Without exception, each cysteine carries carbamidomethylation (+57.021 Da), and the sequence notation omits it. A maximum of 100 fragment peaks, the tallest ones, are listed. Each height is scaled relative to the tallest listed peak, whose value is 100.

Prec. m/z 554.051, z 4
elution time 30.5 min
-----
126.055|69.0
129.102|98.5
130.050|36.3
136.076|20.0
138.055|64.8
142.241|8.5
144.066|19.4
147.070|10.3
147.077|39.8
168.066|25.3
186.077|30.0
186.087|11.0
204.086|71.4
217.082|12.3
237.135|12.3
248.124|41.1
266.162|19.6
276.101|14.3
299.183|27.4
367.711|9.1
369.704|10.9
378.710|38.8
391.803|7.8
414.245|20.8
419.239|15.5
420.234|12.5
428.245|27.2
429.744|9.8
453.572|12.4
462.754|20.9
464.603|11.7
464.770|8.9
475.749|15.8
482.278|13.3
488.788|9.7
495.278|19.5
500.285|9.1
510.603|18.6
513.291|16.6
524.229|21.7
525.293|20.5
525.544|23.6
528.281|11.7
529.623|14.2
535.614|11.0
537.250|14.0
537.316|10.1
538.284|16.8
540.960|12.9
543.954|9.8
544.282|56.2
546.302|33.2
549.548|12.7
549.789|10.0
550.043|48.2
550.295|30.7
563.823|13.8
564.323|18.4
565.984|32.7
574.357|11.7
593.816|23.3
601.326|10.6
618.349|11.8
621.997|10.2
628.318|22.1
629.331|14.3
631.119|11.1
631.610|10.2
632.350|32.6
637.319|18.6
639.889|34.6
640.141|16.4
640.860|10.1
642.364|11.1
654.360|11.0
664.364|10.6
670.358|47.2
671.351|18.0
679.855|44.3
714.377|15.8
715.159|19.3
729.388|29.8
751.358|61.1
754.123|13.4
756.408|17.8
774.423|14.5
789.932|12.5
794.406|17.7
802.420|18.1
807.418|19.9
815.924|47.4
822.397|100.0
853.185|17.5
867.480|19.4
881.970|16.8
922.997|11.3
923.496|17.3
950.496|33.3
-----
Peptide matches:
* DNNRKKVTAVHKANIMRMS: confident
PTMs: none; Molecular formula: C91H161N33O27S2; Share of listed intensity explained: 33%; Cleavages seen: 12 of 18; From protein: Isocitrate dehydrogenase [NAD] subunit, mitochondrial (LOC113493780, A0A7E5VHB9); Residues: 216-234; Protein's organism: Trichoplusia ni; Observed mass: 2212.175 Da; Residues whose order the peaks leave open: N2-K5, M16-S19
Matched peaks:
524.229 → y(4)
637.319 → y(5)
751.358 → y(6)
822.397 → y(7)
950.496 → y(8)
475.749 → y(8)^2+
544.282 → y(9)^2+
593.816 → y(10)^2+
629.331 → y(11)^2+
679.855 → y(12)^2+
453.572 → y(12)^3+
729.388 → y(13)^2+
525.293 → y(18)^4+
628.318 → b(5)
756.408 → b(6)
378.710 → b(6)^2+
428.245 → b(7)^2+
563.823 → b(10)^2+
632.350 → b(11)^2+
464.603 → b(12)^3+
671.351 → y(12)-NH3^2+
369.704 → b(6)-H2O^2+
419.239 → b(7)-H2O^2+
549.548 → parent-H2O^4+
549.789 → parent-NH3^4+
513.291 → internal NNRK
525.544 → y(18)^4+ iso1
564.323 → b(10)^2+ iso1

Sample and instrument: The sample comes from Trichoplusia ni. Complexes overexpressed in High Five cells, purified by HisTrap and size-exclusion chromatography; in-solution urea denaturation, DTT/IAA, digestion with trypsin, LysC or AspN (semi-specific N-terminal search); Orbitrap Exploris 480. The protein sample was treated with Asp-N for digestion. Note that the data were acquired on Orbitrap Exploris 480 with HCD fragmentation.